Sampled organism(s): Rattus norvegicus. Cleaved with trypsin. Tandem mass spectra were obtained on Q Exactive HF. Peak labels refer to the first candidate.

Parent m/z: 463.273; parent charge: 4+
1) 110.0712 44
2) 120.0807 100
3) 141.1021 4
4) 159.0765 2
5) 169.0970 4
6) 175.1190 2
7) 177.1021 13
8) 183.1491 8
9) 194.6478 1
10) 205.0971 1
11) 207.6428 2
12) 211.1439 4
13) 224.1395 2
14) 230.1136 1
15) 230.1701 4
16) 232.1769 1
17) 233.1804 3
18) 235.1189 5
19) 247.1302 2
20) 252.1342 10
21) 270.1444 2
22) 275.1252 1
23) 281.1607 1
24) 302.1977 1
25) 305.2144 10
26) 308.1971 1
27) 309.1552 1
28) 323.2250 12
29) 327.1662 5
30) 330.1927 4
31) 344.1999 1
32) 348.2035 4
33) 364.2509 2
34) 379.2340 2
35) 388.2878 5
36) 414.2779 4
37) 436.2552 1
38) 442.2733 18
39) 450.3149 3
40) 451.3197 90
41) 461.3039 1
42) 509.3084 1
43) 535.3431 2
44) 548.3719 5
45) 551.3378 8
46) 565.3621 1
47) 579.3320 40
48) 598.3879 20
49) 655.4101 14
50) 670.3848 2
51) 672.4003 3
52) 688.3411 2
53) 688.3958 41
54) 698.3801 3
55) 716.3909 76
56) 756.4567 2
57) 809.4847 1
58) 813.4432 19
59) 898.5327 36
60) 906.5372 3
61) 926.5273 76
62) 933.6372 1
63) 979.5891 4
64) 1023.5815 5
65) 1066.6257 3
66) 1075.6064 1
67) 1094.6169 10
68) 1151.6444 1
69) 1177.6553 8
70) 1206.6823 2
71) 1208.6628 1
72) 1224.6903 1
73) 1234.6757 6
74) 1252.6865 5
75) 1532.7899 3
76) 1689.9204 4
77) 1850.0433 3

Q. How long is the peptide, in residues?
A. Number of residues: 11.

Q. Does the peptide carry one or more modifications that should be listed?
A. Affirmative: a TMTpro tag on the N-terminus and a TMTpro tag on K11.

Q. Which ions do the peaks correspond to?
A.
y1 +K[+304.2071]	451.3197
y2 +F	598.3879
y3 +G	655.4101
y4 +T	756.4567
b1 +[+304.2071]-H	442.2733
b2 +H	579.3320
b3 +H	716.3909
b4 +P	813.4432
b5 +L	926.5273
b6 +P	1023.5815
b7 +A	1094.6169
b9 +TG	1252.6865
y5-H2O	809.4847
y6-H2O	906.5372
b2-H2O²⁺	281.1607
b3-H2O	698.3801
b8-H2O	1177.6553
b9-H2O	1234.6757
a1	414.2779
a2	551.3378
a3	688.3958
a5	898.5327
a7	1066.6257
a9	1224.6903
int(PA-CO)	141.1021
int(TG)	159.0765
int(PA)	169.0970
int(GF-CO)	177.1021
int(PL-CO)	183.1491
int(GF)	205.0971
int(PL)	211.1439
int(ATG)	230.1136
int(HP)	235.1189
int(HH-CO)	247.1302
int(PAT-H2O)	252.1342
int(PAT)	270.1444
int(HH)	275.1252
int(PLP)	308.1971
int(PATG)	327.1662
int(HPL)	348.2035
int(PLPA)	379.2340
imm(H)	110.0712
imm(F)	120.0807
cleaved tag	305.2144

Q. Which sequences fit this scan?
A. [+304.2071]-HHHPLPATGFK[+304.2071]
Confidence in the match: 0.99

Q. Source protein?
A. RNA methyltransferase (Mepce, G3V656), residues 368 to 378.

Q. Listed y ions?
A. y1, y2, y3 and y4.

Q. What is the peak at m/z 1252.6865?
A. The annotation at m/z 1252.6865 is b9, which stands for the first 9 residues (HHHPLPATG), charge 1+.

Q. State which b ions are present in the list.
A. b1, b2, b3, b4, b5, b6, b7 and b9.